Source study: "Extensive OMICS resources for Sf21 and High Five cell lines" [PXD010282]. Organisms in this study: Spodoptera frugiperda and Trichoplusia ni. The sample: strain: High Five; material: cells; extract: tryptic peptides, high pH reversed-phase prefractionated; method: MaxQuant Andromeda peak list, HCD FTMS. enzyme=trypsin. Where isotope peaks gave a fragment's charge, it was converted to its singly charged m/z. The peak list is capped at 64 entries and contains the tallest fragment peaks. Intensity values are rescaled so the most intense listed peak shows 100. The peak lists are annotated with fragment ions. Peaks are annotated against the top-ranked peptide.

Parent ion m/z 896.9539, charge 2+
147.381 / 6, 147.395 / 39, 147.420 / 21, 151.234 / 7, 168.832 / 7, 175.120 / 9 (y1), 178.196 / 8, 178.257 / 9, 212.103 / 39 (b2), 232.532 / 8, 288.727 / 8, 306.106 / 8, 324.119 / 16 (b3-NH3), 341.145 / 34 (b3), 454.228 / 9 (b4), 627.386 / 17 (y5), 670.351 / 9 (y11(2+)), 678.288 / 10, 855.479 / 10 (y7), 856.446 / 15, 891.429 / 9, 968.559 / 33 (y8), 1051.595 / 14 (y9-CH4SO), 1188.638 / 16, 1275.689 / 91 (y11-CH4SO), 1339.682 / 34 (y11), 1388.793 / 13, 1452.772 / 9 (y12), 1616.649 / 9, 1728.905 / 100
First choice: NPEISHM[+15.9949]LNNPELLR, 99%
PTMs: oxidation on M7
Elemental formula: C76H125N23O25S
Precursor error: -0.3 ppm
Share of listed intensity explained: 52%
Cleavages seen: 7 of 14
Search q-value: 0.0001
Measured neutral mass: 1791.893 Da